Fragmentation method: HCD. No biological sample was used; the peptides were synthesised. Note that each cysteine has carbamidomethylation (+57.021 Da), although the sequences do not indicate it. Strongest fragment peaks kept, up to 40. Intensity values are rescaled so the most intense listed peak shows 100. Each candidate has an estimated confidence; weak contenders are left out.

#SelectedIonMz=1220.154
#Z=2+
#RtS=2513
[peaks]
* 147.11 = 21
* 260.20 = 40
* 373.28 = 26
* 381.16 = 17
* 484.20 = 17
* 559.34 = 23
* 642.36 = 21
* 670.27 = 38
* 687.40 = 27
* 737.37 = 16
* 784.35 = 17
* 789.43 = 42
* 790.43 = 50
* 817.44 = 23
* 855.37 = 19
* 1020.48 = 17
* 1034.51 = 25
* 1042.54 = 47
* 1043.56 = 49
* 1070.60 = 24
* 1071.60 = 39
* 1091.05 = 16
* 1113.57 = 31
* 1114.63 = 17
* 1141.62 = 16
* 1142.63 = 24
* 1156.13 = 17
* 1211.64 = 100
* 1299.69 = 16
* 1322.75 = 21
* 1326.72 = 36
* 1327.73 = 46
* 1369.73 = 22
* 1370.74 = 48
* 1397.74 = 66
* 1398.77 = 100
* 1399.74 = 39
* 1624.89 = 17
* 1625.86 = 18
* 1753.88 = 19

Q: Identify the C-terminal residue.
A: Lysine, K.

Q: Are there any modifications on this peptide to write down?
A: None.

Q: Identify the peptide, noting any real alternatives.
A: EAVSRVFPALAGQAPEEQGEIIK, probability 99%

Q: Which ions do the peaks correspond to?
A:
| m/z | ion |
|---|---|
| 147.11 | y1 |
| 260.20 | y2 |
| 373.28 | y3 |
| 484.20 | int(PEEQ) |
| 559.34 | y5 |
| 642.36 | b6 |
| 670.27 | int(PEEQGE) |
| 687.40 | y6 |
| 789.43 | b7 |
| 817.44 | y16-NH3++ |
| 1042.54 | y9 |
| 1070.60 | b10 |
| 1113.57 | y10 |
| 1141.62 | b11 |
| 1211.64 | p-NH3++ |
| 1326.72 | b13 |
| 1327.73 | b13 isotope |
| 1397.74 | b14 |

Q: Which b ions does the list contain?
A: b6, b7, b10, b11, b13 and b14.

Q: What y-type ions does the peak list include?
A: y1, y2, y3, y5, y6, y9 and y10.

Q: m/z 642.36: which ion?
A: The ion at m/z 642.36 is b6, corresponding to the first 6 residues (EAVSRV), charge 1+.